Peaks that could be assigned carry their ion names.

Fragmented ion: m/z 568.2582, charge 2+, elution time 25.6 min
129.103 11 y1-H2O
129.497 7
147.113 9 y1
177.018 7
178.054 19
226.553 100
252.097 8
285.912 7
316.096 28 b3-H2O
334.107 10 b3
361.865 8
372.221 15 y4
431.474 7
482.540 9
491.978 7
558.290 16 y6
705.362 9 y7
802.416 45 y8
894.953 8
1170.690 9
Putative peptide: EGM(ox)PFGEGPAK [confident]
Elemental formula: C49H74N12O17S
Monoisotopic mass: 1134.5016 Da
Precursor mass error: +0.3 ppm
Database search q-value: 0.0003
Source protein: Succinyl-diaminopimelate desuccinylase (SAMN02745226_01024, A0A1M7SL52)
Measured neutral mass: 1134.502 Da
Residues whose order the peaks leave open: E1-M3, G6-E7, G8-A10

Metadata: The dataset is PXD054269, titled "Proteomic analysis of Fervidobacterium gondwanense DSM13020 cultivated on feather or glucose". Organism of origin: Fervidobacterium gondwanense DSM 13020. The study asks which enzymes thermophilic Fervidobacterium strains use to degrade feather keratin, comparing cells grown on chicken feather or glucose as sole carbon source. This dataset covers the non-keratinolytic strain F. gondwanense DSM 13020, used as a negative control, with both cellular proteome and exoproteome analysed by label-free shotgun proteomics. Sample details: strain: DSM 13020; genome: CP126501. Protein cleavage by trypsin. Data were collected on Orbitrap Exploris 480.